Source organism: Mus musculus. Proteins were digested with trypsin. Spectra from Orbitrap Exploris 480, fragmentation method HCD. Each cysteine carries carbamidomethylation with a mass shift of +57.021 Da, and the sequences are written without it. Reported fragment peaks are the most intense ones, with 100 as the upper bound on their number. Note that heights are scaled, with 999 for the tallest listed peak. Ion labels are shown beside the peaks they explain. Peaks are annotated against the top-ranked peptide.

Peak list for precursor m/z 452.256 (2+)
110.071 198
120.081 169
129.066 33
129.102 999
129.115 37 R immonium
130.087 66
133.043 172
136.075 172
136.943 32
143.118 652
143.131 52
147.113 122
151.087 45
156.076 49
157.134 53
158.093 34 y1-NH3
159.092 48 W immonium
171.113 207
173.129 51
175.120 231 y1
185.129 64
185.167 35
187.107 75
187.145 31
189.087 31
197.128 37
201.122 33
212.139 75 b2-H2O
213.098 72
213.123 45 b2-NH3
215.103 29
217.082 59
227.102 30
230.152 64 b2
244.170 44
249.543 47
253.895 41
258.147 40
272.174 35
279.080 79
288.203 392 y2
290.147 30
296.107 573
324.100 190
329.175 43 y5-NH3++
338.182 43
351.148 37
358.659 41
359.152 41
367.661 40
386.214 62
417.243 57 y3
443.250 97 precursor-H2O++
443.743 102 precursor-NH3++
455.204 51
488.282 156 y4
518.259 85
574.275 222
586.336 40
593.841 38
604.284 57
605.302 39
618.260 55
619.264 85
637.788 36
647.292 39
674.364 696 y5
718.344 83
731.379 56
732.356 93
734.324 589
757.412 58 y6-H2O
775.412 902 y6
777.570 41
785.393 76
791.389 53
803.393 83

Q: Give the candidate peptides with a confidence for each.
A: KTWAEIR
Match confidence: 0.99

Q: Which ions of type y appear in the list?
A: y1, y2, y3, y4, y5 and y6.

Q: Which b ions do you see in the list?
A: b2.